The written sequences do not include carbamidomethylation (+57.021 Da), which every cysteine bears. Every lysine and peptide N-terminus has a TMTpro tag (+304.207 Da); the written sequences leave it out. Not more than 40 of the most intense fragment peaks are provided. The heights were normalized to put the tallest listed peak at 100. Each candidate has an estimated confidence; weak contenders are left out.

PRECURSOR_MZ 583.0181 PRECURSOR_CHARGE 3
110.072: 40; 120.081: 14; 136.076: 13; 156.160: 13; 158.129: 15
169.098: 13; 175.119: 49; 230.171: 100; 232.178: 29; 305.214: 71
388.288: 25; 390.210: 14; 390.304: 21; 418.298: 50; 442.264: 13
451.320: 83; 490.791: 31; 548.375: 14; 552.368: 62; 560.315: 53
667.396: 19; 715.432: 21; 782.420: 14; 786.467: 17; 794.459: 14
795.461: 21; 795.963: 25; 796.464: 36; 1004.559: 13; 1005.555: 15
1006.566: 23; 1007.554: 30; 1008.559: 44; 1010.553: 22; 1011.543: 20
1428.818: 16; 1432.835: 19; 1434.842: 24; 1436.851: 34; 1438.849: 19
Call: LKDDDTK
Chance of being right: 99%
Calculated mass: 1746.0345 Da; Precursor error: -1.2 ppm; Intensity explained: 27%; Bonds covered: 5 of 6; Order not shown by the fragments: K2-D3
Peak labels:
* 451.32 = y1
* 552.37 = y2
* 667.40 = y3
* 782.42 = y4
* 418.30 = b1
* 390.30 = a1
* 305.21 = tag ion

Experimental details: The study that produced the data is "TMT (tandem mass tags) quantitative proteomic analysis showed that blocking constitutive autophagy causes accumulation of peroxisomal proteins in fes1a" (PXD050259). The origin of the sample is Arabidopsis thaliana. Experimental condition: material: seedlings; medium: MS solid medium. Enzyme used for proteolysis: trypsin. Peptides were fragmented with HCD and the spectra were recorded on Q Exactive HF.